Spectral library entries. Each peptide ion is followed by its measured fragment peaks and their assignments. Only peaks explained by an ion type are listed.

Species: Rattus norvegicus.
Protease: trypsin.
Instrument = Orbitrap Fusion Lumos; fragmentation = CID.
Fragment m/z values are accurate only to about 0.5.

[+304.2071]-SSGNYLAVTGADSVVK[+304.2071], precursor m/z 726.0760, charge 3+
[1097.6, 36] b8 iso1
[1096.6, 85] b8
[926.5, 21] b6
[863.6, 325] b15^2+
[851.7, 26] y5
[813.8, 99] b14^2+
[805.1, 999] b14-H2O^2+
[663.5, 154] b11^2+
[650.6, 18] y3 iso1
[649.5, 34] y3
[599.5, 80] b9^2+
[551.4, 92] y2 iso1
[550.4, 716] y2
[452.3, 47] y1 iso1
[451.3, 261] y1
Probability correct: 99%

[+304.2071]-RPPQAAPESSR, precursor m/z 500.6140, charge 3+
[1039.5, 139] y10
[663.5, 424] b10^2+
[654.5, 173] b10-H2O^2+
[646.3, 136] y6
[620.0, 315] b9^2+
[576.5, 999] b8^2+
[575.3, 289] y5
[520.4, 203] y10^2+
[494.7, 417] precursor-H2O^3+
[433.3, 265] a1
[349.2, 403] y3
[175.1, 170] y1
Probability correct: 98%